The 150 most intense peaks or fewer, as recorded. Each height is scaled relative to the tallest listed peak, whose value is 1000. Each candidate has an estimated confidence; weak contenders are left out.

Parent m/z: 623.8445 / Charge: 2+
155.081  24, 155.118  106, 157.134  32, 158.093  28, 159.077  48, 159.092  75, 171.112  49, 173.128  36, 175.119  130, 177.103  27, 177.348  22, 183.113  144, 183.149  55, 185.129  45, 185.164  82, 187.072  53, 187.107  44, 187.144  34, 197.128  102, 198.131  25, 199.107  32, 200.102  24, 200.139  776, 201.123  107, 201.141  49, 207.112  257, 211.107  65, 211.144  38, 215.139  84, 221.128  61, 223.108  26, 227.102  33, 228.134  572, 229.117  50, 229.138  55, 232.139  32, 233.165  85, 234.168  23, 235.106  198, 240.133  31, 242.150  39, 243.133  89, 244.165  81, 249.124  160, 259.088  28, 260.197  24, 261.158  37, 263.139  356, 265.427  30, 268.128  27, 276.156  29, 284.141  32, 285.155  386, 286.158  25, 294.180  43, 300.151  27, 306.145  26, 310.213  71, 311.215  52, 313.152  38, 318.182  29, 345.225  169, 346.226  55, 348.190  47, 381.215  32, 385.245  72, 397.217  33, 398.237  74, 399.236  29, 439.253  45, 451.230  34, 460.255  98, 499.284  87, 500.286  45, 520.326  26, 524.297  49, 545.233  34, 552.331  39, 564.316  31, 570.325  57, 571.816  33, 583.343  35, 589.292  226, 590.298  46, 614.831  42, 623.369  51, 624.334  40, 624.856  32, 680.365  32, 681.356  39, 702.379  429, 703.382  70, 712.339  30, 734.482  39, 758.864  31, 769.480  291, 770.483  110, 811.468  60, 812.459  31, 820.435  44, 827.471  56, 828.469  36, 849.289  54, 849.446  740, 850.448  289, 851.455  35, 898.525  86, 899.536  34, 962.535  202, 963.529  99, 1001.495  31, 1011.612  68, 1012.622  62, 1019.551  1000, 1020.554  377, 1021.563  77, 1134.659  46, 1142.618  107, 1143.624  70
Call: NLGLFIEDLGR - confident, 99%
Modifications: none | Molecular formula: C56H91N15O17 | Intensity explained: 58% | Bond coverage: 9 of 10 | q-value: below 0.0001 | Protein's organism: Aquifex aeolicus | Neutral mass: 1245.674 Da | Order not shown by the fragments: N1-L2
Assigned peaks:
y1-NH3 158.093
internal-LG 171.112
y1 175.119
a2 200.139
internal-DL-CO 201.123
a2+i 201.141
b2-NH3 211.107
internal-IE-CO 215.139
b2 228.134
internal-DL 229.117
b2+i 229.138
y2 232.139
internal-LF-CO 233.165
internal-LF-CO+i 234.168
internal-IE 243.133
internal-LF 261.158
b3-NH3 268.128
b3 285.155
b3+i 286.158
internal-GLF 318.182
y3 345.225
y3+i 346.226
b4-NH3 381.215
b4 398.237
b4+i 399.236
y4 460.255
y5 589.292
y5+i 590.298
precursor-H2O^2 614.831
y6 702.379
y6+i 703.382
y7 849.446
y7+i 850.448
y7+2i 851.455
y8 962.535
y9 1019.551
y9+i 1020.554
y9+2i 1021.563

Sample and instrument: Species sampled: Aquifex aeolicus. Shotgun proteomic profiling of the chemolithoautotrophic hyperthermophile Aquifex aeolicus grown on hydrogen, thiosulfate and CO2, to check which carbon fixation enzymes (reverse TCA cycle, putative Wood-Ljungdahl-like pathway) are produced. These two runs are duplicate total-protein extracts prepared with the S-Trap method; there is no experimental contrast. Sample conditions: strain: VF5; material: cells; medium: SME mineral medium with thiosulfate under H2/CO2; time: late exponential phase; extract: total protein extract (5% SDS), S-Trap digestion. Proteins were subjected to digestion with trypsin. Instrument: Q Exactive (fragmentation by HCD).